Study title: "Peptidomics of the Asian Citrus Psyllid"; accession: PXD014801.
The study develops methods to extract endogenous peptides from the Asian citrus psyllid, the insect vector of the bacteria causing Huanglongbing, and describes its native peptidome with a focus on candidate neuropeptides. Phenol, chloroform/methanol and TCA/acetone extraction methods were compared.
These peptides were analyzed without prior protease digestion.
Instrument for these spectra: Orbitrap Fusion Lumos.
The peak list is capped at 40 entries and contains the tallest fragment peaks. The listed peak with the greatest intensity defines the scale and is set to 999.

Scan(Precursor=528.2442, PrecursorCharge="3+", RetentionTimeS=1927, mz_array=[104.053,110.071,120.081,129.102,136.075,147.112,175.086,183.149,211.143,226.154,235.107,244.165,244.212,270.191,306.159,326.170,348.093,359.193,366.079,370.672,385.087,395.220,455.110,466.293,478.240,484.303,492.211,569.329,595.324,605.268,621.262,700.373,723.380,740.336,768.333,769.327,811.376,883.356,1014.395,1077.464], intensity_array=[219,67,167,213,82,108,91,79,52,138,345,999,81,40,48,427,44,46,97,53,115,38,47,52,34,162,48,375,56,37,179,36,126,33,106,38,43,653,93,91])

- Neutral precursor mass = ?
  A neutral mass of 1581.711 Da follows from (m/z − 1.00728) × 3.

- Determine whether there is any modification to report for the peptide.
  None.

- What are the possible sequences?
  * DFERGYDMPLDPK, probability 0.99

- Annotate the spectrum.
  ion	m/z
y1	147.112
y2	244.165
y3	359.193
y5	569.329
y6	700.373
b5	605.268
b6	768.333
b7	883.356
b8	1014.395
y1-H2O	129.102
y2-H2O	226.154
a2	235.107
a6	740.336
int PL-CO	183.149
int PL	211.143
int PLD	326.170
immonium M	104.053
immonium F	120.081
immonium Y	136.075

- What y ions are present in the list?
  y1, y2, y3, y5 and y6.